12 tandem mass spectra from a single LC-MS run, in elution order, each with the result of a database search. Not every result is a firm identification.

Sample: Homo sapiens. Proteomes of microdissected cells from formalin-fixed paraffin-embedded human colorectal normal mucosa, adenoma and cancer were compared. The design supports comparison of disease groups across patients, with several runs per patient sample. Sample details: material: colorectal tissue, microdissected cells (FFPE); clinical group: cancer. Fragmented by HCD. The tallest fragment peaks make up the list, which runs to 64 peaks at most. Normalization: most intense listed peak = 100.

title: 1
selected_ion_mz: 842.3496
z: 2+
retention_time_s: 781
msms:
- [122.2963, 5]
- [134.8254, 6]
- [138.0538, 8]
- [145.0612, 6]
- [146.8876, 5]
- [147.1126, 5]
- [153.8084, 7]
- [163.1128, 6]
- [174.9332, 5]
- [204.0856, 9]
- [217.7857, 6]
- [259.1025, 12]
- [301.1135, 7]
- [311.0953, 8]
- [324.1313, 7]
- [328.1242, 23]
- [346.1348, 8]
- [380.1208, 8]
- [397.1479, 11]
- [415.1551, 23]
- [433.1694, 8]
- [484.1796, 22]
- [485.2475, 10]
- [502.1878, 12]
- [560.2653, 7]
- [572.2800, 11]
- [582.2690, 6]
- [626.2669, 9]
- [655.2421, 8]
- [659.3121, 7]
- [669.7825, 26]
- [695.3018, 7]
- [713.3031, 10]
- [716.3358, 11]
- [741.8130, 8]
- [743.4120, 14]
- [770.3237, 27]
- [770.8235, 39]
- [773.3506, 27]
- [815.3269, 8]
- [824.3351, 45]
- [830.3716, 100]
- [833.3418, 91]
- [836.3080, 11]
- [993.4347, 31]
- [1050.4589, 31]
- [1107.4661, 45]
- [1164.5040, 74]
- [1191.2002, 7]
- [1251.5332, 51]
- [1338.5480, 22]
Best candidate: SGGGSSSGGGYGGGSSSGGHK (99%)
Intensity explained: 77%; Bond coverage: 16 of 20
Matched peaks:
147.1126 y1
485.2475 y5
572.2800 y6
659.3121 y7
716.3358 y8
773.3506 y9
830.3716 y10
993.4347 y11
1050.4589 y12
1107.4661 y13
1164.5040 y14
1251.5332 y15
626.2669 y15^2
1338.5480 y16
669.7825 y16^2
713.3031 y17^2
741.8130 y18^2
770.3237 y19^2
145.0612 b2
259.1025 b4
346.1348 b5
433.1694 b6
328.1242 b5-H2O
415.1551 b6-H2O
502.1878 b7-H2O
836.3080 b11-H2O
833.3418 parent-H2O^2
770.8235 y19^2 isotope

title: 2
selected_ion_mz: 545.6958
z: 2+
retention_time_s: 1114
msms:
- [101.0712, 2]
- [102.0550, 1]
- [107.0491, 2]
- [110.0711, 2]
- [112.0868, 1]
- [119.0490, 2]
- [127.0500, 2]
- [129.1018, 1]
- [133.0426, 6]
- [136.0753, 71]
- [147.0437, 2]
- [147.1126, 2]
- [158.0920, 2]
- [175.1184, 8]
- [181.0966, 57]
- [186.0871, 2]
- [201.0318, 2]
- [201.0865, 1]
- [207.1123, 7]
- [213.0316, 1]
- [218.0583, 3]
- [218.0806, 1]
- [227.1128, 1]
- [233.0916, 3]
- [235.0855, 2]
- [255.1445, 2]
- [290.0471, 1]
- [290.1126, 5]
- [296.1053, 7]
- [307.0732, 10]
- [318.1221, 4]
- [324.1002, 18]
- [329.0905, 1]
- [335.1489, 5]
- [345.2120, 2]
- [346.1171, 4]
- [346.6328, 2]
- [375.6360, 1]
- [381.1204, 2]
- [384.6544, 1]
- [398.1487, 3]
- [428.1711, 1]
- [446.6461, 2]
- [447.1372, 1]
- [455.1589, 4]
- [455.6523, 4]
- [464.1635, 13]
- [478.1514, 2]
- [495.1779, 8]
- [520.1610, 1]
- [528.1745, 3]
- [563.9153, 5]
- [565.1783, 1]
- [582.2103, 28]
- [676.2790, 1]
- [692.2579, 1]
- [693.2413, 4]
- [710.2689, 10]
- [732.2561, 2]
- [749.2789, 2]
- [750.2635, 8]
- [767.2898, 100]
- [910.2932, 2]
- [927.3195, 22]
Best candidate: YC[Carbamidomethyl]GQSC[Carbamidomethyl]C[Carbamidomethyl]R (99%)
Intensity explained: 72%; Bond coverage: 7 of 7
Matched peaks:
175.1184 y1
335.1489 y2
495.1779 y3
582.2103 y4
710.2689 y5
767.2898 y6
927.3195 y7
464.1635 y7^2
324.1002 b2
381.1204 b3
158.0920 y1-NH3
318.1221 y2-NH3
478.1514 y3-NH3
565.1783 y4-NH3
692.2579 y5-H2O
693.2413 y5-NH3
346.6328 y5-H2O^2
749.2789 y6-H2O
750.2635 y6-NH3
375.6360 y6-NH3^2
910.2932 y7-NH3
455.1589 y7-H2O^2
455.6523 y7-NH3^2
296.1053 a2
186.0871 internal GQ
218.0583 internal C[Carbamidomethyl]G
346.1171 internal C[Carbamidomethyl]GQ
101.0712 imm. Q
112.0868 imm. R-NH3
133.0426 imm. C(cam)
136.0753 imm. Y

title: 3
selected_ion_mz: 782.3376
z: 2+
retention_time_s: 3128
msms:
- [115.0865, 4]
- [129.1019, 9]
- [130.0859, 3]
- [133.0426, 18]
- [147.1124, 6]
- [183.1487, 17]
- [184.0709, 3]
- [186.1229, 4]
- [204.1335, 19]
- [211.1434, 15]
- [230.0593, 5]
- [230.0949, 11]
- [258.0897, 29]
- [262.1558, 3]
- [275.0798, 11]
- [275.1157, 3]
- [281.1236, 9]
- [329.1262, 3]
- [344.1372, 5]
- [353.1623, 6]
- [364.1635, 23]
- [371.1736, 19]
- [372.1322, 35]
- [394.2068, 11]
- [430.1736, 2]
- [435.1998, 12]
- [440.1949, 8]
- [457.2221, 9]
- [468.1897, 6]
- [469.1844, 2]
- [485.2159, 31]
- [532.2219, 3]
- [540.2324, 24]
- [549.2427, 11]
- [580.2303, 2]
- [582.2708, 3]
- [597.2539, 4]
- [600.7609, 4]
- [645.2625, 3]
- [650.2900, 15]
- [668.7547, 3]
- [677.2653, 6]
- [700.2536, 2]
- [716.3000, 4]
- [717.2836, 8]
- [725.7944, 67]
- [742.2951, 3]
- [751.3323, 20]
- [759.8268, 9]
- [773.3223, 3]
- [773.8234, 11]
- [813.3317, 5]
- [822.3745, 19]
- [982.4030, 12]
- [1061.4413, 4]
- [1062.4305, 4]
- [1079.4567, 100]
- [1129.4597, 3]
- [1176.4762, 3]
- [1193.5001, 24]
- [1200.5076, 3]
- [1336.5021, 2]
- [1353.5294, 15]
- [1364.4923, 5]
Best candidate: LPC[Carbamidomethyl]NPC[Carbamidomethyl]ATTNASGNS (90%)
Intensity explained: 61%; Bond coverage: 8 of 14
Matched peaks:
751.3323 y8
822.3745 y9
982.4030 y10
1079.4567 y11
1193.5001 y12
1353.5294 y13
211.1434 b2
371.1736 b3
485.2159 b4
582.2708 b5
742.2951 b6
813.3317 b7
1129.4597 b10
1200.5076 b11
1061.4413 y11-H2O
1062.4305 y11-NH3
1176.4762 y12-NH3
1336.5021 y13-NH3
353.1623 b3-H2O
468.1897 b4-NH3
183.1487 a2
457.2221 a4
773.3223 parent-H2O^2
773.8234 parent-NH3^2
230.0949 internal PC[Carbamidomethyl]-CO
258.0897 internal PC[Carbamidomethyl]
275.0798 internal C[Carbamidomethyl]N
329.1262 internal PC[Carbamidomethyl]A
372.1322 internal PC[Carbamidomethyl]N
430.1736 internal PC[Carbamidomethyl]AT
469.1844 internal PC[Carbamidomethyl]NP
645.2625 internal PC[Carbamidomethyl]ATTN
700.2536 internal PC[Carbamidomethyl]NPC[Carbamidomethyl]A
133.0426 imm. C(cam)

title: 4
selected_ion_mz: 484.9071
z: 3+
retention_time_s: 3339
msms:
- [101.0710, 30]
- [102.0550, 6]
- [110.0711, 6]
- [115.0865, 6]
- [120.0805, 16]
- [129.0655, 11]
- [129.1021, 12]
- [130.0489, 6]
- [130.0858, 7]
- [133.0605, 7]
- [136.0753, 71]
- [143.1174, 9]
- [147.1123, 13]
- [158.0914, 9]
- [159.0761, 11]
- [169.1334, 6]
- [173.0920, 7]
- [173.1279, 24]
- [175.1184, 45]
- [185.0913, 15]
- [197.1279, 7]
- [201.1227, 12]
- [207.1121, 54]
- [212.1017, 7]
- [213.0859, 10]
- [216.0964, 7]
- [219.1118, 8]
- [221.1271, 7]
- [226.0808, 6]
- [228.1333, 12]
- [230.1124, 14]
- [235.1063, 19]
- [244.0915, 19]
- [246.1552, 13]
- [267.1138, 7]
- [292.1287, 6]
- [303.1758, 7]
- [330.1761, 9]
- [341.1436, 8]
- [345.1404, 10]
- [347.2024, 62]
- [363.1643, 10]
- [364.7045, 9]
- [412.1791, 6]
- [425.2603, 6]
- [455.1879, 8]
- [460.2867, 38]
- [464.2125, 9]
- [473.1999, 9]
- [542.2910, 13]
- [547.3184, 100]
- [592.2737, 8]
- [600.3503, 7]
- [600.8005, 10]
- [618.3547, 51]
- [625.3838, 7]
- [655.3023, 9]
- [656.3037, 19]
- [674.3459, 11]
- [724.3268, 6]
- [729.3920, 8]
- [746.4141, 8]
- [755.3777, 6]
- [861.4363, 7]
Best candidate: AYQTGADQASITAR (99%)
Intensity explained: 72%; Bond coverage: 11 of 13
Matched peaks:
175.1184 y1
246.1552 y2
347.2024 y3
460.2867 y4
547.3184 y5
618.3547 y6
746.4141 y7
861.4363 y8
235.1063 b2
363.1643 b3
464.2125 b4
592.2737 b6
158.0914 y1-NH3
330.1761 y3-NH3
600.3503 y6-H2O
729.3920 y7-NH3
364.7045 y7-H2O^2
600.8005 y12-H2O^2
207.1121 a2
129.0655 internal GA
159.0761 internal TG
173.0920 internal TA
173.1279 internal SI-CO
201.1227 internal SI
212.1017 internal QT-H2O
216.0964 internal DQ-CO
230.1124 internal QT
244.0915 internal DQ
292.1287 internal YQ
345.1404 internal TGAD
101.0710 imm. Q
136.0753 imm. Y

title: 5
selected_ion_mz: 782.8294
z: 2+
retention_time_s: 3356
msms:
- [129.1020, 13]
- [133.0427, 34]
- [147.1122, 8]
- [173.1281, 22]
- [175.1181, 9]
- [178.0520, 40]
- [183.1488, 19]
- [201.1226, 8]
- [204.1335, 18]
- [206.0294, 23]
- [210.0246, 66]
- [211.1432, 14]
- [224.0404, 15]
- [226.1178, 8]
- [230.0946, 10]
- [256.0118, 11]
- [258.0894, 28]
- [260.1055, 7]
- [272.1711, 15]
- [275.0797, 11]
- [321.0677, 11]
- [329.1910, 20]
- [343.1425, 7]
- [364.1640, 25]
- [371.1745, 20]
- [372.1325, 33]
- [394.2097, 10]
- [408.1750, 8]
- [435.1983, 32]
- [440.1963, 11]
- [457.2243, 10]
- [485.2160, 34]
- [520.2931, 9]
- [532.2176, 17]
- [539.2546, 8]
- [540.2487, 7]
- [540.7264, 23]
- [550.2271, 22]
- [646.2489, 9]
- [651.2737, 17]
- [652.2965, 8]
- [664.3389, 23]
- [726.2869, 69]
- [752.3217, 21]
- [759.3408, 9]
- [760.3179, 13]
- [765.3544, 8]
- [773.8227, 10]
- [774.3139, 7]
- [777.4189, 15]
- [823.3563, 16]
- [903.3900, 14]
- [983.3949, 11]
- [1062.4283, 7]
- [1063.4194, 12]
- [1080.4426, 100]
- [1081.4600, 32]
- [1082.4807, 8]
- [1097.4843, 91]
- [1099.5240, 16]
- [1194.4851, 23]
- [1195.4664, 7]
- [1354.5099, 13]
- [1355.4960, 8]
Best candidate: LPC[Carbamidomethyl]NPC[Carbamidomethyl]ATTN[Deamidated]ASGNS (35%); else LPC[Carbamidomethyl]NPC[Carbamidomethyl]ATTNASGNS with an M+1 precursor (30%); else LPC[Carbamidomethyl]NPC[Carbamidomethyl]ATTNASGN[Deamidated]S (25%)
Matched peaks for the leading candidate:
651.2737 y7
752.3217 y8
823.3563 y9
983.3949 y10
1080.4426 y11
1194.4851 y12
1354.5099 y13
211.1432 b2
371.1745 b3
485.2160 b4
1062.4283 y11-H2O
1063.4194 y11-NH3
183.1488 a2
457.2243 a4
773.8227 parent-H2O^2
774.3139 parent-NH3^2
133.0427 imm. C(cam)

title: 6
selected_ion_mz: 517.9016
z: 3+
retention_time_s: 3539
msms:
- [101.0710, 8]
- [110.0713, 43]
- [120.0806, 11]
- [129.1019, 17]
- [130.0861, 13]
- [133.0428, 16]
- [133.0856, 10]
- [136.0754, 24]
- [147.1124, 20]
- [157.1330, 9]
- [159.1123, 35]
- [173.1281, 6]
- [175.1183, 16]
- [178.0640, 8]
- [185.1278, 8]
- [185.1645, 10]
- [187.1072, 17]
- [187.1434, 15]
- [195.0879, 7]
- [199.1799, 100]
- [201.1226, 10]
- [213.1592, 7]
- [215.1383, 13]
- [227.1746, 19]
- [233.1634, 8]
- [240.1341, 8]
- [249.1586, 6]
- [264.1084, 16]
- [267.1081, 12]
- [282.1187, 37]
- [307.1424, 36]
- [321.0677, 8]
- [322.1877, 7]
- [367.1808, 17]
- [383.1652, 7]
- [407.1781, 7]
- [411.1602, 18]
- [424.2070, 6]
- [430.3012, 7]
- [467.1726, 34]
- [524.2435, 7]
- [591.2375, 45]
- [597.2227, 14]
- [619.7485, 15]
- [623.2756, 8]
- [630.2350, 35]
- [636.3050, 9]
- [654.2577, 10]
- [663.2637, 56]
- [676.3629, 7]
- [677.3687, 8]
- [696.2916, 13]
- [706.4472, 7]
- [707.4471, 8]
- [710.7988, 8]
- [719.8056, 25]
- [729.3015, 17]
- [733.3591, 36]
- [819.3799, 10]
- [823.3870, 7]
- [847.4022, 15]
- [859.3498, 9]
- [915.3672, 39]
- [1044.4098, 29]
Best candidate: LLSGHEGEVYC[Carbamidomethyl]C[Carbamidomethyl]K (99%)
Intensity explained: 65%; Bond coverage: 11 of 12
Matched peaks:
147.1124 y1
307.1424 y2
467.1726 y3
630.2350 y4
729.3015 y5
915.3672 y7
1044.4098 y8
591.2375 y9^2
619.7485 y10^2
663.2637 y11^2
719.8056 y12^2
227.1746 b2
823.3870 b8
623.2756 b11^2
129.1019 y1-H2O
130.0861 y1-NH3
654.2577 y11-H2O^2
710.7988 y12-H2O^2
199.1799 a2
173.1281 internal LS-CO
195.0879 internal GH
201.1226 internal LS
264.1084 internal SGH-H2O
267.1081 internal HE
282.1187 internal SGH
321.0677 internal C[Carbamidomethyl]C[Carbamidomethyl]
411.1602 internal SGHE
110.0713 imm. H
133.0428 imm. C(cam)
136.0754 imm. Y

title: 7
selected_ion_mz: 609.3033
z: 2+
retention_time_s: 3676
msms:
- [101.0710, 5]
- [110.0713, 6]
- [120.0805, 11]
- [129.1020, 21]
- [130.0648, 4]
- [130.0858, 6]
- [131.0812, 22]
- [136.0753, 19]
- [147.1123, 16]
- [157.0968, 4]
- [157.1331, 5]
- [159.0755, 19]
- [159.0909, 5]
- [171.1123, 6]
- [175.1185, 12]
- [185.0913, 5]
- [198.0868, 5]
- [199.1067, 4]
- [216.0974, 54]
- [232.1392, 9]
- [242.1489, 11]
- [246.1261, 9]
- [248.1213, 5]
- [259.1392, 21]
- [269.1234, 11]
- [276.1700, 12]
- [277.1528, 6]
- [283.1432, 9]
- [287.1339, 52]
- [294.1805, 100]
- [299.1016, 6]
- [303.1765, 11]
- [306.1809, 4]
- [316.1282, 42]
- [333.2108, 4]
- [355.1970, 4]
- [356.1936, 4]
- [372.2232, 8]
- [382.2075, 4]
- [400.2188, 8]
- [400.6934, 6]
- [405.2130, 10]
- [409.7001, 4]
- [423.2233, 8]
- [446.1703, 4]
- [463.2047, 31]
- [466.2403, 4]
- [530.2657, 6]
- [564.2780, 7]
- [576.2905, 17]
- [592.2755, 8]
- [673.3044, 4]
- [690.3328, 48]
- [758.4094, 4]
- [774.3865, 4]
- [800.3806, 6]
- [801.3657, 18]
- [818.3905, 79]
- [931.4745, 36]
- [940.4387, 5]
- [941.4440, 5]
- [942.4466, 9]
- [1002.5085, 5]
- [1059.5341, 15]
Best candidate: SAGAIQNLC[Carbamidomethyl]AGR (99%)
Intensity explained: 58%; Bond coverage: 10 of 11
Matched peaks:
175.1185 y1
232.1392 y2
303.1765 y3
463.2047 y4
576.2905 y5
690.3328 y6
818.3905 y7
409.7001 y7^2
931.4745 y8
466.2403 y8^2
1002.5085 y9
1059.5341 y10
530.2657 y10^2
159.0755 b2
216.0974 b3
287.1339 b4
400.2188 b5
673.3044 y6-NH3
801.3657 y7-NH3
198.0868 b3-H2O
269.1234 b4-H2O
382.2075 b5-H2O
131.0812 a2
259.1392 a4
372.2232 a5
242.1489 internal IQ
356.1936 internal IQN
101.0710 imm. Q

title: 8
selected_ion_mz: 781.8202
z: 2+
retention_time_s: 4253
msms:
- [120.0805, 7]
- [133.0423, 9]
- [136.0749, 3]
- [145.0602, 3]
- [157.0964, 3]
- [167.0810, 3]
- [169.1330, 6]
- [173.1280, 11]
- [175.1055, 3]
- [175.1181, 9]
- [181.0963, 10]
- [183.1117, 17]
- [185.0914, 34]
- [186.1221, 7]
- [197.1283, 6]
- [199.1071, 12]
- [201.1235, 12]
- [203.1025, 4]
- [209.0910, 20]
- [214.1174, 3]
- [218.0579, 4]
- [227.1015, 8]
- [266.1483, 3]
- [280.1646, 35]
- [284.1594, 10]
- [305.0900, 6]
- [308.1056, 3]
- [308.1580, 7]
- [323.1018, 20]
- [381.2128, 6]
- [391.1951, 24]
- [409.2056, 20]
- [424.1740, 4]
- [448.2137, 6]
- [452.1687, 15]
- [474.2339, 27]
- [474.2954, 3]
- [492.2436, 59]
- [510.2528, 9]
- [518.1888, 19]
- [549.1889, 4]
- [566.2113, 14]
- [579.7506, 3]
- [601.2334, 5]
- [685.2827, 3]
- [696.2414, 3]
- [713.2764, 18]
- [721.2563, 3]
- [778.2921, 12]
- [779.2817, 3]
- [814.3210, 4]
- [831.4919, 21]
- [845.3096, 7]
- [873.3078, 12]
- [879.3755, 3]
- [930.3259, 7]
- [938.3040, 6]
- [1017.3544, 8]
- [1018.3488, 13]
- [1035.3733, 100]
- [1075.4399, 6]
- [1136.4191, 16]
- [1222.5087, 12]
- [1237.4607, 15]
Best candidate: EPVTTPC[Carbamidomethyl]GHNFC[Carbamidomethyl]GS (90%)
Intensity explained: 59%; Bond coverage: 6 of 13
Matched peaks:
323.1018 y3
778.2921 y7
1035.3733 y9
518.1888 y9^2
1136.4191 y10
1237.4607 y11
227.1015 b2
145.0602 y2-H2O
305.0900 y3-H2O
1017.3544 y9-H2O
1018.3488 y9-NH3
209.0910 b2-H2O
308.1580 b3-H2O
409.2056 b4-H2O
510.2528 b5-H2O
199.1071 a2
169.1330 internal PV-CO
173.1280 internal VT-CO
175.1055 internal TT-CO
183.1117 internal VT-H2O
185.0914 internal TT-H2O
197.1283 internal PV
201.1235 internal VT
203.1025 internal TT
218.0579 internal C[Carbamidomethyl]G
308.1056 internal FC[Carbamidomethyl]
452.1687 internal PC[Carbamidomethyl]GH
566.2113 internal PC[Carbamidomethyl]GHN
713.2764 internal PC[Carbamidomethyl]GHNF
120.0805 imm. F
133.0423 imm. C(cam)

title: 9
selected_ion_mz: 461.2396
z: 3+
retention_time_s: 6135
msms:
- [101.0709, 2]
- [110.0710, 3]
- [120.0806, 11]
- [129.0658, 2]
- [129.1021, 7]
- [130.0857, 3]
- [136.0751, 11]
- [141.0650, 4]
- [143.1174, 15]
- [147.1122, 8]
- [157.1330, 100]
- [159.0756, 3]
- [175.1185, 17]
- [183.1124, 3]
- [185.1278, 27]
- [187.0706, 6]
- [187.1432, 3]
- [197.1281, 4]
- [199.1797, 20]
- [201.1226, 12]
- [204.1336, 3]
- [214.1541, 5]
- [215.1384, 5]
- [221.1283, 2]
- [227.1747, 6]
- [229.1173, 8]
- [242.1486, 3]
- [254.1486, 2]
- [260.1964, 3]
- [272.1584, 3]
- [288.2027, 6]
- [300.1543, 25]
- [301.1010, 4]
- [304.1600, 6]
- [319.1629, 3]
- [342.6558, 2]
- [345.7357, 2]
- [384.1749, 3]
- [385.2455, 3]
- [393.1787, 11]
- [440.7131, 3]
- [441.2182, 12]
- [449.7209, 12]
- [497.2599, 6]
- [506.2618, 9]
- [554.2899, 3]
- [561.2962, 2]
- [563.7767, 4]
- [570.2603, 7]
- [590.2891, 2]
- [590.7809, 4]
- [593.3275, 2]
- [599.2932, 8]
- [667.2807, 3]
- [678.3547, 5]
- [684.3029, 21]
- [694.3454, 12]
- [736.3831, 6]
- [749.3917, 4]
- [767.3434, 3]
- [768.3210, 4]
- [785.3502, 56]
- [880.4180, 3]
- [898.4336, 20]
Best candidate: AIADLLTNEHER (99%)
Intensity explained: 76%; Bond coverage: 10 of 11
Matched peaks:
175.1185 y1
304.1600 y2
441.2182 y3
570.2603 y4
684.3029 y5
342.6558 y5^2
785.3502 y6
393.1787 y6^2
898.4336 y7
449.7209 y7^2
506.2618 y8^2
563.7767 y9^2
599.2932 y10^2
185.1278 b2
667.2807 y5-NH3
767.3434 y6-H2O
768.3210 y6-NH3
384.1749 y6-H2O^2
880.4180 y7-H2O
440.7131 y7-H2O^2
497.2599 y8-H2O^2
590.2891 y10-H2O^2
590.7809 y10-NH3^2
157.1330 a2
159.0756 internal AD-CO
187.0706 internal AD
187.1432 internal LT-CO
197.1281 internal LT-H2O
199.1797 internal LL-CO
201.1226 internal DL-CO
215.1384 internal LT
227.1747 internal LL
229.1173 internal DL
300.1543 internal IAD
110.0710 imm. H

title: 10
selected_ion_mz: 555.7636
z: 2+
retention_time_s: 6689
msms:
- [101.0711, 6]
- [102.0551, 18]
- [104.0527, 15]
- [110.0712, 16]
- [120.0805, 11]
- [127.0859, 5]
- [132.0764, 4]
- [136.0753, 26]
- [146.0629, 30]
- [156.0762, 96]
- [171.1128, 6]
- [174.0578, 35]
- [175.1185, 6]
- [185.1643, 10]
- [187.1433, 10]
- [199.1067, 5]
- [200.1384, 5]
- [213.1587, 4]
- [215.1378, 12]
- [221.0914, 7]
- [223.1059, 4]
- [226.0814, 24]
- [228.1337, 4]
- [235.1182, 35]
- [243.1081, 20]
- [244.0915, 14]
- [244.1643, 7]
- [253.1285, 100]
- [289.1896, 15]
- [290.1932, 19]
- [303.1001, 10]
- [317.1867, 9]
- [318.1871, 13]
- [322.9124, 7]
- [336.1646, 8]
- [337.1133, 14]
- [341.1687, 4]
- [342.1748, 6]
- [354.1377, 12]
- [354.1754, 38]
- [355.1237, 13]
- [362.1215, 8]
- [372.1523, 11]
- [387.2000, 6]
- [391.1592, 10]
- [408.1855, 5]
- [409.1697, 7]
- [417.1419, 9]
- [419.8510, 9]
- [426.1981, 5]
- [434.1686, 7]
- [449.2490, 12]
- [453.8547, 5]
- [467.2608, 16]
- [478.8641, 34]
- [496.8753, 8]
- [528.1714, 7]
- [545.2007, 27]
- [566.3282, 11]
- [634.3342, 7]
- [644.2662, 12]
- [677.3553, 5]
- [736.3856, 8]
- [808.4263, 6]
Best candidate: [Acetyl]-MENQVLTPH (99%)
Intensity explained: 70%; Bond coverage: 8 of 8
Matched peaks:
156.0762 y1
253.1285 y2
354.1754 y3
467.2608 y4
566.3282 y5
808.4263 y7
174.0578 b1
303.1001 b2
417.1419 b3
545.2007 b4
644.2662 b5
235.1182 y2-H2O
336.1646 y3-H2O
449.2490 y4-H2O
677.3553 y6-NH3
528.1714 b4-NH3
146.0629 a1
171.1128 internal TP-CO
185.1643 internal VL-CO
187.1433 internal LT-CO
199.1067 internal TP
200.1384 internal QV-CO
213.1587 internal VL
215.1378 internal LT
226.0814 internal EN-H2O
228.1337 internal QV
243.1081 internal NQ
244.0915 internal EN
342.1748 internal NQV
354.1377 internal ENQ-H2O
372.1523 internal ENQ
101.0711 imm. Q
102.0551 imm. E
104.0527 imm. M
110.0712 imm. H

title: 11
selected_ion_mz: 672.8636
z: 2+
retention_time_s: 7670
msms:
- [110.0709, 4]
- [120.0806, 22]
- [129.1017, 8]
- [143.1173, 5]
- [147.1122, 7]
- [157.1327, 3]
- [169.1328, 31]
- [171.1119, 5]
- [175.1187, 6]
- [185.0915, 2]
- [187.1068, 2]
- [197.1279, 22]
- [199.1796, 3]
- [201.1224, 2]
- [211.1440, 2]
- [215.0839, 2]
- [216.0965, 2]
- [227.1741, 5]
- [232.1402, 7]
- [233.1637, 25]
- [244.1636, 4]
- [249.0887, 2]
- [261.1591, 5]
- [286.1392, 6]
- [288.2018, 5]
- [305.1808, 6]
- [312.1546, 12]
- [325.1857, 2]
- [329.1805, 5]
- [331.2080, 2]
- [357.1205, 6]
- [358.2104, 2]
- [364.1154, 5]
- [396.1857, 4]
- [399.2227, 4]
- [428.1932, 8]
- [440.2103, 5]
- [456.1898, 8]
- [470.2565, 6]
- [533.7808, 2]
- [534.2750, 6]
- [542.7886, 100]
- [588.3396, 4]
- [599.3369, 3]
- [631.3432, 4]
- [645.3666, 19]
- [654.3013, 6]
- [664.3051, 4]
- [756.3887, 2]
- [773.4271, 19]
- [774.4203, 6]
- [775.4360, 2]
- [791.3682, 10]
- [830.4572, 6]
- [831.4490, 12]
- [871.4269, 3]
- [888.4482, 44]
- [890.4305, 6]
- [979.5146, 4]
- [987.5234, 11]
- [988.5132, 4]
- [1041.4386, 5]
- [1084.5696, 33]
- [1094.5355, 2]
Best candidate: FLPVDQGGSLVGR (99%)
Intensity explained: 67%; Bond coverage: 10 of 12
Matched peaks:
175.1187 y1
232.1402 y2
331.2080 y3
588.3396 y6
645.3666 y7
773.4271 y8
888.4482 y9
987.5234 y10
1084.5696 y11
542.7886 y11^2
599.3369 y12^2
261.1591 b2
358.2104 b3
756.3887 y8-NH3
871.4269 y9-NH3
533.7808 y11-H2O^2
534.2750 y11-NH3^2
233.1637 a2
169.1328 internal PV-CO
197.1279 internal PV
201.1224 internal SL
211.1440 internal LP
312.1546 internal PVD
440.2103 internal PVDQ
120.0806 imm. F

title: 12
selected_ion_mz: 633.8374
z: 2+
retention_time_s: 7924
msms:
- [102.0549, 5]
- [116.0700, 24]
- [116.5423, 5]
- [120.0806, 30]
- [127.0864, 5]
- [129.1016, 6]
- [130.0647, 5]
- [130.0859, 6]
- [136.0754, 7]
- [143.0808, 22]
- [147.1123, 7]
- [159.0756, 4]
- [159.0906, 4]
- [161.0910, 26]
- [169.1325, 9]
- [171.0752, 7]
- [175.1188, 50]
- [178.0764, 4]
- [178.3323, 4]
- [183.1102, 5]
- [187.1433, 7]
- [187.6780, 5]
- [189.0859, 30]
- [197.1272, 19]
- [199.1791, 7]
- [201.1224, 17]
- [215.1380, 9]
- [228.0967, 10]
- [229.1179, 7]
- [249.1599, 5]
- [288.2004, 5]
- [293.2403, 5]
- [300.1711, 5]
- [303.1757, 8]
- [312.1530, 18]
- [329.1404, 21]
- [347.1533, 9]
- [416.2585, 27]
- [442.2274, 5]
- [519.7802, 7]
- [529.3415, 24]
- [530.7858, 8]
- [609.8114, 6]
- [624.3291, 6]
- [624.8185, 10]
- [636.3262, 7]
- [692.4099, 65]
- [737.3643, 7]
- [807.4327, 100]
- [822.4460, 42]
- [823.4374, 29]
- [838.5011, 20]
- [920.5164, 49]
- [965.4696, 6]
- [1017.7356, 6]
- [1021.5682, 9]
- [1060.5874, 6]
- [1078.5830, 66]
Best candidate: STGTLDYILQR (99%)
Intensity explained: 63%; Bond coverage: 9 of 10
Matched peaks:
175.1188 y1
303.1757 y2
416.2585 y3
529.3415 y4
692.4099 y5
807.4327 y6
920.5164 y7
1021.5682 y8
1078.5830 y9
189.0859 b2
347.1533 b4
530.7858 y9-H2O^2
171.0752 b2-H2O
228.0967 b3-H2O
329.1404 b4-H2O
442.2274 b5-H2O
161.0910 a2
159.0756 internal TG
187.1433 internal TL-CO
197.1272 internal TL-H2O
201.1224 internal LD-CO
215.1380 internal TL
229.1179 internal LD
136.0754 imm. Y